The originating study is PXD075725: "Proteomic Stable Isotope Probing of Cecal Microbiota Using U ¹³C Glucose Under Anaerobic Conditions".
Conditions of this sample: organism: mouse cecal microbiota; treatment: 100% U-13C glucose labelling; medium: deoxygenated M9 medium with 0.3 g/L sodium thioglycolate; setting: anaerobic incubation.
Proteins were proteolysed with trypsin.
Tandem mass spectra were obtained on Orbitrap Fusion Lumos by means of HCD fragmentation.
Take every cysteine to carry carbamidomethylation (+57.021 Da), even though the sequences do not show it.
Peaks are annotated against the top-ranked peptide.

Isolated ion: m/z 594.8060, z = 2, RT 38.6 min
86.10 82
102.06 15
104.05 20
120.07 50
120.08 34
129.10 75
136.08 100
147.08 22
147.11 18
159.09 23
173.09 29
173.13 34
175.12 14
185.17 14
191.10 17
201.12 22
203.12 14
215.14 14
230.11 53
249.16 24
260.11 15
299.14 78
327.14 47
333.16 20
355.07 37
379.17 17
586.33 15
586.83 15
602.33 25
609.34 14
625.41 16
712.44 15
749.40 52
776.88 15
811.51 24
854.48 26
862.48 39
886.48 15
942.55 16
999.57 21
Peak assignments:
y_1	147.11
y_7	602.33
y_8	749.40
y_9	862.48
b_2	327.14
y_1-H2O	129.10
a_2	299.14
immonium L/I	86.10
immonium F	120.08
immonium Y	136.08
Proposed peptides:
* YYIFGNGGAVK (0.90)
Mods: none
Molecular formula: C57H81N13O15
Theoretical neutral mass: 1187.5975 Da
Error: -0.1 ppm
Backbone bonds with an ion: 4 of 10
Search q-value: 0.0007
Precursor neutral mass: 1187.597 Da
Residues the ladder does not order: G5-V10